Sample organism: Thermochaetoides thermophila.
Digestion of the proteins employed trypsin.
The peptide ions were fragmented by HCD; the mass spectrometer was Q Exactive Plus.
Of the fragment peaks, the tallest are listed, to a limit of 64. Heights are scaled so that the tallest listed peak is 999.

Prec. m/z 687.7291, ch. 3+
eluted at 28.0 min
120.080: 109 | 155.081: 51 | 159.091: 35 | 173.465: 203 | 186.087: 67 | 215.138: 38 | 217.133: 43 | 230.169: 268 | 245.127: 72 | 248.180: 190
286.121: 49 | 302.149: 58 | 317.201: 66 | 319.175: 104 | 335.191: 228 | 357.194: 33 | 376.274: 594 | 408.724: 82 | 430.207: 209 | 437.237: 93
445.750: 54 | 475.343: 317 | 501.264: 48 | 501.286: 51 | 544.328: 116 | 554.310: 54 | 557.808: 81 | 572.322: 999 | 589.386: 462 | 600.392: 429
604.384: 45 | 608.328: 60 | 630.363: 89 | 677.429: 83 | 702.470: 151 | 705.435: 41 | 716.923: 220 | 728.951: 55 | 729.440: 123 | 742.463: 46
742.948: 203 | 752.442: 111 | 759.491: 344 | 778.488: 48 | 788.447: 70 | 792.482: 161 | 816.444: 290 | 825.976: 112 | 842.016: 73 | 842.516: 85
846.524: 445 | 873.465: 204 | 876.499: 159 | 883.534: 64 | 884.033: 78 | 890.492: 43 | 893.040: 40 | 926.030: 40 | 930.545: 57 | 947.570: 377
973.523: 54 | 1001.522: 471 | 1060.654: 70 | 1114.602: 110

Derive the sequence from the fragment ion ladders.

The neutral mass of the precursor (m/z 687.7291, 3+) is 2060.165 Da.

From a start of water plus a proton (19.018), the y ions read from the C-terminal end:
y1 376.274: +357.256 = K(+229.16)
y2 475.343: +99.069 = V
y3 589.386: +114.043 = N
y4 702.470: +113.084 = L/I
y5 759.491: +57.021 = G
y6 846.524: +87.033 = S
y7 947.570: +101.046 = T
y8 1060.654: +113.084 = L/I
Delta mass, final y ion to intact peptide (MH+): 1000.52 = a gap (residues unknown)

b series, read from the N-terminus, starting from a proton (1.007):
b1 317.201: +316.194 = S with the terminal +229.16
b3 501.286: +184.085 = possibly P + S (order not shown)
b4 572.322: +71.036 = A
b6 816.444: +244.122 = possibly F + P, or L/I + M (order not shown)
b7 873.465: +57.021 = G
b8 1001.522: +128.057 = Q
b9 1114.602: +113.080 = L/I

The steps fix [+229.1629]-S<184.085>A<244.122>GQLTSGLNVK[+229.1629], where a mass stands for residues that they leave open. L is written for L/I.

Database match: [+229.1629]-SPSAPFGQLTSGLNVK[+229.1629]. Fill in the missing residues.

The gap of 184.085 is PS, calculated 184.085.
The gap of 244.122 is PF, calculated 244.121.
Whole peptide: calculated 2060.167 Da, measured 2060.165.

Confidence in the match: secure
Ions assigned:
mz,ion
376.274,y1
475.343,y2
589.386,y3
702.470,y4
759.491,y5
846.524,y6
947.570,y7
1060.654,y8
317.201,b1
501.286,b3
572.322,b4
816.444,b6
873.465,b7
1001.522,b8
1114.602,b9
742.463,y5-NH3
930.545,y7-NH3
554.310,b4-H2O
544.328,a4
788.447,a6
973.523,a8
186.087,internal GQ
215.138,internal LT
217.133,internal PF-CO
245.127,internal PF
302.149,internal PFG
430.207,internal PFGQ
120.080,immonium F
230.169,cleaved tag